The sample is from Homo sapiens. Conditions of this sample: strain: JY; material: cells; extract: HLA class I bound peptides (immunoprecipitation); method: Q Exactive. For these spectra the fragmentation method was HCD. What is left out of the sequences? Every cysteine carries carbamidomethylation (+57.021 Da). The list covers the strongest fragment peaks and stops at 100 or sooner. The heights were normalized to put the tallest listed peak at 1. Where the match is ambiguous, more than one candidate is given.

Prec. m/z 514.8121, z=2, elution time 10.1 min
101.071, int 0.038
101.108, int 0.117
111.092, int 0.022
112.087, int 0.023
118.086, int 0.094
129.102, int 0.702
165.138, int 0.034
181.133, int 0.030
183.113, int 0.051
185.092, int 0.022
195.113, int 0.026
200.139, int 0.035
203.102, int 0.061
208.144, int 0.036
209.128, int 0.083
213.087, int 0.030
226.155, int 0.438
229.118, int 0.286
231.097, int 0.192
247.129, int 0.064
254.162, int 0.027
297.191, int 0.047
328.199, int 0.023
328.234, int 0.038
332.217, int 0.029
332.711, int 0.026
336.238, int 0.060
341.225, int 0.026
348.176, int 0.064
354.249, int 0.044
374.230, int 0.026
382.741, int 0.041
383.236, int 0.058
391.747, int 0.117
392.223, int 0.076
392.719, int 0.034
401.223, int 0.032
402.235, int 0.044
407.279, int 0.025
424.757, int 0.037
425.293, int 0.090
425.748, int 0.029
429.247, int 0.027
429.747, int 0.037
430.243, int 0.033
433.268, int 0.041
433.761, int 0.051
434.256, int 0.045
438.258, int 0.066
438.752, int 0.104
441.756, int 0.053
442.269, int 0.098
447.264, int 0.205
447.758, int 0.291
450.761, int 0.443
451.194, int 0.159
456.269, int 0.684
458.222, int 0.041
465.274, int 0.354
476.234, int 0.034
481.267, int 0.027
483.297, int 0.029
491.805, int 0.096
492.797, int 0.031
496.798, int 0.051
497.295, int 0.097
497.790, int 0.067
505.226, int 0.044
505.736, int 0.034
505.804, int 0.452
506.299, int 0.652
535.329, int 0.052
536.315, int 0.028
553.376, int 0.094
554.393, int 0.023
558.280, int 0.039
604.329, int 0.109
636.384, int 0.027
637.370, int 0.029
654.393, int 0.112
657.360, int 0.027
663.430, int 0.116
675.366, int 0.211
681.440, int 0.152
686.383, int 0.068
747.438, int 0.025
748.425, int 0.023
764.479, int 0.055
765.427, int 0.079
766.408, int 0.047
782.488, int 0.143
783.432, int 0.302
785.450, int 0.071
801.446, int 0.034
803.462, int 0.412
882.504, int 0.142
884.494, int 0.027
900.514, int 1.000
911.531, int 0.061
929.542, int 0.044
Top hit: KPKAKQTEV
Match confidence: very strong
Formula: C45H81N13O14; Calculated mass: 1027.6026 Da; Precursor error: +6.8 ppm; Share of listed intensity explained: 68%; Protein: RRP15-like protein (RRP15, Q9Y3B9); Residues: 230-238; Organism: Homo sapiens
Matched peaks: 900.51 -> y8 | 456.27 -> b8^2 | 506.30 -> parent-17^2 | 505.80 -> parent-18^2 | 450.76 -> y8^2 | 226.16 -> b2 | 803.46 -> y7 | 447.76 -> b8-17^2 | 229.12 -> y2-18 | 675.37 -> y6 | 447.26 -> b8-18^2 | 231.10 -> internal-TE | 681.44 -> b6 | 782.49 -> b7 | 882.50 -> y8-18 | 101.11 -> a1 | 391.75 -> b7^2 | 663.43 -> b6-18 | 654.39 -> internal-PKAKQT | 604.33 -> y5 | 553.38 -> b5 | 118.09 -> y1 | 209.13 -> b2-17 | 785.45 -> y7-18 | 247.13 -> y2 | 348.18 -> y3 | 203.10 -> internal-TE-28 | 911.53 -> b8 | 336.24 -> b3-18 | 383.24 -> b7-17^2 | 764.48 -> b7-18 | 441.76 -> y8-18^2 | 297.19 -> internal-PKA | 402.24 -> y7^2 | 354.25 -> b3 | 382.74 -> b7-18^2 | 458.22 -> y4-18 | 101.07 -> immonium Q | 328.23 -> internal-KAK | 208.14 -> b2-18 | 200.14 -> internal-KA | 476.23 -> y4 | 213.09 -> internal-TE-18 | 332.22 -> b6-18^2 | 657.36 -> y6-18 | 429.25 -> internal-AKQT | 332.71 -> b6-17^2 | 341.23 -> b6^2 | 407.28 -> b4-18 | 328.20 -> internal-AKQ